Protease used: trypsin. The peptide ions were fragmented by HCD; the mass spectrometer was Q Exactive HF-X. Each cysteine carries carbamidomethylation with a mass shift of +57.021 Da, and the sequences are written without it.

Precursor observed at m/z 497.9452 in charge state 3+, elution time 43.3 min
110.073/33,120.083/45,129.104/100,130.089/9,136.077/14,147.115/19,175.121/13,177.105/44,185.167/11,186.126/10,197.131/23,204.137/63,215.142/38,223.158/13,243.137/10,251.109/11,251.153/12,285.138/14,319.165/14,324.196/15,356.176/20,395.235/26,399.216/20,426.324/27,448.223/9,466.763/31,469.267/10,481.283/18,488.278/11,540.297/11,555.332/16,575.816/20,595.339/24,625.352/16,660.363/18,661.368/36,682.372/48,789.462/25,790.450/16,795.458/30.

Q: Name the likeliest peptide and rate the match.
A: ELVAFHISPVHSR (0.99)

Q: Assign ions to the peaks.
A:
110.073	Imm-H
120.083	Imm-F
175.121	y1+
197.131	internal PV
215.142	a2+
223.158	internal HI-CO
243.137	b2+
251.153	internal HI
285.138	internal FH
324.196	b3-H2O+
356.176	internal AFH
395.235	b4-H2O+
399.216	y3+
466.763	y8++
540.297	y9++
575.816	y10++
595.339	y5+
625.352	y11++
682.372	y6+
795.458	y7+